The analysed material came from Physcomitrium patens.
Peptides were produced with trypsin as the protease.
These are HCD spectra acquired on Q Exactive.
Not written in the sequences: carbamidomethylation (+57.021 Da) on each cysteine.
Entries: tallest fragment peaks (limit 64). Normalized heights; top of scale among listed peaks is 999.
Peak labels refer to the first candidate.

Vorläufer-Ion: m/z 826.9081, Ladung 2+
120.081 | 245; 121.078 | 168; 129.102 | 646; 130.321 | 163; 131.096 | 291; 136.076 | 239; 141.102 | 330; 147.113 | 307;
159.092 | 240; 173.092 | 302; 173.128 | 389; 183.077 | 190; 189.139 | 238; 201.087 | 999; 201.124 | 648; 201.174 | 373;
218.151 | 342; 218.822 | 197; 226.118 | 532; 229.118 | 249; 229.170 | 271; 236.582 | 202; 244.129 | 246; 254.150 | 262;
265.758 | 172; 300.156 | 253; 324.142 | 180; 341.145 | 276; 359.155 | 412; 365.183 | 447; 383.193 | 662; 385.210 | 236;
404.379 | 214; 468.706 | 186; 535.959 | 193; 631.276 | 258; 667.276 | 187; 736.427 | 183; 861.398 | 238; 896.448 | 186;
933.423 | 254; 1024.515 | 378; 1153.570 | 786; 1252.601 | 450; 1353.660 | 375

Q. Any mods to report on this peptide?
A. No, there is none to report.

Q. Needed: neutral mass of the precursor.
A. M = (m/z − 1.00728) × 2 = 1651.802 Da.

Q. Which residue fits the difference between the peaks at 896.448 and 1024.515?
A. Gap: 128.067 | Match: glutamine (Q) | Residue mass: 128.059

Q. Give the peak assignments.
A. 147.113: y1 +K; 218.151: y2 +A; 736.427: y6; 896.448: y7 +C; 1024.515: y8 +Q; 1153.570: y9 +E; 1353.660: y11 +TV; 201.087: b2 +EA; 300.156: b3 +V; 129.102: y1-18; 201.124: y2-17; 183.077: b2-18; 383.193: b4-18; 173.092: a2; 229.118: internal VE; 136.076: Y immonium

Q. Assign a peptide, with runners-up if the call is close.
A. EAVTVEQCYIELAK
Certainty: 90%

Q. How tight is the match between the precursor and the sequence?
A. The computed m/z is 826.9136; the error is therefore -6.7 ppm.

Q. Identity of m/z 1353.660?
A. Peak at m/z 1353.660, assigned y11: the last 11 residues (TVEQCYIELAK), charge 1+.

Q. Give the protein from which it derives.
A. UDP-arabinopyranose mutase (LOC112292358, A0A7I4AWG0), residues 371 to 384; the same sequence is also encoded elsewhere (other genes: 5).

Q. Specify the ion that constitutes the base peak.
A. The ion at m/z 201.087 is b2, corresponding to the first 2 residues (EA), charge 1+.